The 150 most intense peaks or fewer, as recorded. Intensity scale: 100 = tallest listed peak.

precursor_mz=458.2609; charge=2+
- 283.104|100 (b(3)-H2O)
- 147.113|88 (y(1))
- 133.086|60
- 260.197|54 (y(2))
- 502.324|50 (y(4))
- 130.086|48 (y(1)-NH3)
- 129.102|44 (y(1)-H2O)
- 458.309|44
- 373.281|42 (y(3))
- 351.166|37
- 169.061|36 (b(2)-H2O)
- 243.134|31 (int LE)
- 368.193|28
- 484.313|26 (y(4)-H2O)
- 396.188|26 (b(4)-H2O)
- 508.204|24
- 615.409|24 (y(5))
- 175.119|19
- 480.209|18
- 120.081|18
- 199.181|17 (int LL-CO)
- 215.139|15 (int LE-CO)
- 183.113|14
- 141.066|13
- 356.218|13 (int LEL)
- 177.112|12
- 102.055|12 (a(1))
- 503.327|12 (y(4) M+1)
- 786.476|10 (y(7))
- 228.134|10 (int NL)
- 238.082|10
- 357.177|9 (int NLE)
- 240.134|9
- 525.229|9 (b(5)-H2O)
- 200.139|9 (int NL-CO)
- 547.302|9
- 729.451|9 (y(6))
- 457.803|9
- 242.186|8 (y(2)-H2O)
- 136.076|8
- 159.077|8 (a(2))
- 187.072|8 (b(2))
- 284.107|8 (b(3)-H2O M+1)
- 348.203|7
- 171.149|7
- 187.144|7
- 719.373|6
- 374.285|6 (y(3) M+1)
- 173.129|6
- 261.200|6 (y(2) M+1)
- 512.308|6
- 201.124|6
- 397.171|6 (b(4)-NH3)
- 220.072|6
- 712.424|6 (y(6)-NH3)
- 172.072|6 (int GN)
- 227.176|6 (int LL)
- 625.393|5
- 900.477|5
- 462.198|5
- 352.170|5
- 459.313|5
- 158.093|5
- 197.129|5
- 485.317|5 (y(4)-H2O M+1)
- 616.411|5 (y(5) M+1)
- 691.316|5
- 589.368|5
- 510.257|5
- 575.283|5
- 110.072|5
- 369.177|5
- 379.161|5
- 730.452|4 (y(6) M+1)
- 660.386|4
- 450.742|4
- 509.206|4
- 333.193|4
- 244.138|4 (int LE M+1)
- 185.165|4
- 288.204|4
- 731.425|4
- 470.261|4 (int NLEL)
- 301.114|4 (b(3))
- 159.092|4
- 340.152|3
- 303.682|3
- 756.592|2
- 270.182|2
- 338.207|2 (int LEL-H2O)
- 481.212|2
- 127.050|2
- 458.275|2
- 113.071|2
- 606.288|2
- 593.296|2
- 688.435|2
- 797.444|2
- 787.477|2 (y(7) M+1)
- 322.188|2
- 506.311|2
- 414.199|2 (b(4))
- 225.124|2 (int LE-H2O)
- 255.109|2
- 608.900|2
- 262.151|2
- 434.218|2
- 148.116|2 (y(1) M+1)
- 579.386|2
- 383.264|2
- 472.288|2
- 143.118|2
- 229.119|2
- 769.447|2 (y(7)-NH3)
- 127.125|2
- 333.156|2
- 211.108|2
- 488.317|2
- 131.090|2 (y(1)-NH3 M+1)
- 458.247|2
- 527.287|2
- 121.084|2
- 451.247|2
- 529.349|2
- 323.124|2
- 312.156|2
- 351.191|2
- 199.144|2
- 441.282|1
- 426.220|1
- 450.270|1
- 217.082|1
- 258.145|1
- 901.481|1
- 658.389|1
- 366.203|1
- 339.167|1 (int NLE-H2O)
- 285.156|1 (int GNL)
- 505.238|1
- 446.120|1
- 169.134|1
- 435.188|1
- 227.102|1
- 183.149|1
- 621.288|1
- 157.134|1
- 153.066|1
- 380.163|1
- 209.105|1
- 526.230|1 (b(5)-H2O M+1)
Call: EGNLELLK - 0.99
PTMs: none
Molecular formula: C40H70N10O14
Calculated mass: 914.5073 Da
Matched intensity: 58%
Organism: Homo sapiens
Neutral mass: 914.507 Da

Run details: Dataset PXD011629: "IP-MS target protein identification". Recorded for this sample: material: SDS-PAGE gel band of immunoprecipitate; treatment: immunoprecipitation with monoclonal antibody; extract: antibody pull-down, in-gel digest. Peptides were generated by digestion with trypsin. The peptide ions were fragmented by HCD.